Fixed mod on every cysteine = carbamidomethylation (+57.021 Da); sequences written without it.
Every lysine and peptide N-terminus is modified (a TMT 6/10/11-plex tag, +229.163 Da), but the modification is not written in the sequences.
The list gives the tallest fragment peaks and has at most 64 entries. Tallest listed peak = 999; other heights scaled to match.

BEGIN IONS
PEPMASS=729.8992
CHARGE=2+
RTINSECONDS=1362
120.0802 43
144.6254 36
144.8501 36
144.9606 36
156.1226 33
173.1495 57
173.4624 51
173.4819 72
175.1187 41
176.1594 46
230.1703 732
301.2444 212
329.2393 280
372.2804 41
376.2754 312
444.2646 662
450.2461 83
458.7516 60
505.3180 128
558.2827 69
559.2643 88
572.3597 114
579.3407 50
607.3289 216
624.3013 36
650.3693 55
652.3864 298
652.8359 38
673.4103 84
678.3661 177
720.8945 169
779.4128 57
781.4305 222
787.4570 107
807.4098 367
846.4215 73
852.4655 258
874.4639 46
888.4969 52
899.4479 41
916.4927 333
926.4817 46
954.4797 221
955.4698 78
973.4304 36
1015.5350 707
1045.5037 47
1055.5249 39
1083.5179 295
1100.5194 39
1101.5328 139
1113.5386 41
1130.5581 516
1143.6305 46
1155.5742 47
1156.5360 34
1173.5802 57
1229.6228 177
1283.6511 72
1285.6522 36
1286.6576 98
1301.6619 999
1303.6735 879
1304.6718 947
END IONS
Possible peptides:
- VDYAEFEK (99%)
Modifications: only the fixed ones
Theoretical neutral mass: 1457.7808 Da
Precursor mass error: +2.1 ppm
Matched intensity: 53%
Backbone bonds with an ion: 7 of 7
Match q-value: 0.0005
Taxon: Chlamydomonas reinhardtii
Neutral mass: 1457.784 Da
Residues whose order the peaks leave open: none
Explained peaks: 120.0802 immonium F, 230.1703 whole tag, 301.2444 a1, 329.2393 b1, 376.2754 y1, 444.2646 b2, 505.3180 y2, 607.3289 b3, 650.3693 a4, 652.3864 y3, 678.3661 b4, 720.8945 parent-H2O^2, 779.4128 a5, 781.4305 y4, 807.4098 b5, 852.4655 y5, 926.4817 a6, 954.4797 b6, 1015.5350 y6, 1055.5249 a7, 1083.5179 b7, 1113.5386 y7-NH3, 1130.5581 y7

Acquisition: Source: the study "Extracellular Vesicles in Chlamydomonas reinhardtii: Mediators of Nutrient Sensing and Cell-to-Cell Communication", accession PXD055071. The sample was obtained from Chlamydomonas reinhardtii. The sample: material: extracellular vesicles from culture medium. enzyme=trypsin. Acquisition details: instrument Orbitrap Fusion, fragmentation HCD.